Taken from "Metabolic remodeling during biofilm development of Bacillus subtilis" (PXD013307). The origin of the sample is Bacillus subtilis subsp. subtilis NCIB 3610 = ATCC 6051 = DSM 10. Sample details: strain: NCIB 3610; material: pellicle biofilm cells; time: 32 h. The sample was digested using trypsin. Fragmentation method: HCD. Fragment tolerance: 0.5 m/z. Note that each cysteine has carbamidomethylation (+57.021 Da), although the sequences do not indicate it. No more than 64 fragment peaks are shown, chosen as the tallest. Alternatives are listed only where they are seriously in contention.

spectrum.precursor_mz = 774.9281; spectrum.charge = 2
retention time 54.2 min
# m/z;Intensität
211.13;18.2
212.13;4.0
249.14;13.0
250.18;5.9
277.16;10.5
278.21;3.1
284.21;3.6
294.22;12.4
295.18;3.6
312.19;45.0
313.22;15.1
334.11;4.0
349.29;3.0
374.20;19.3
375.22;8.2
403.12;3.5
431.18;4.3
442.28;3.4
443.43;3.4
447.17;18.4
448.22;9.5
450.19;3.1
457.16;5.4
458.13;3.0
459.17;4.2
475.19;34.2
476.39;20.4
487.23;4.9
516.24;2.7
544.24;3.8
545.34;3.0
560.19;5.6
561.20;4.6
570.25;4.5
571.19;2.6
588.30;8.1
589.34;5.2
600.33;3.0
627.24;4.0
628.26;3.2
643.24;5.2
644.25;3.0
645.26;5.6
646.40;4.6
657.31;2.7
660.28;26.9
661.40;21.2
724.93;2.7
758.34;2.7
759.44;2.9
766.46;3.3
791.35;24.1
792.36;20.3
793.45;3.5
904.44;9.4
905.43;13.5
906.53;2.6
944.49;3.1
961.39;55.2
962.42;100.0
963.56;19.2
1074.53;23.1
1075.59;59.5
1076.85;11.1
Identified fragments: y(9) (961.39) | b(3) (312.19) | b(4) (475.19) | y(6) (660.28) | y(7) (791.35) | y(10) (1074.53) | a(4) (447.17) | b(3)-18 (294.22) | y(8) (904.44) | b(5) (588.30) | b(6) (645.26) | b(4)-18 (457.16) | y(6)-17 (643.24) | b(5)-18 (570.25) | b(6)-18 (627.24) | a(3) (284.21) | y(9)-17 (944.49) | y(4) (450.19) | b(7) (758.34)
Sequence: TPIYIGIMPLTSSR (confident)
Modifications: none | Elemental formula: C70H117N17O20S | Calculated mass: 1547.8382 Da | Intensity explained: 39% | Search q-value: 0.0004 | Protein: Bifunctional homocysteine S-methyltransferase/5,10-methylenetetrahydrofolate reductase (yitJ, O06745) | Protein positions: 513-526 | Protein's organism: Bacillus subtilis | Neutral mass: 1547.842 Da | Residues the ladder does not order: T1-I3, P9-L10, T11-R14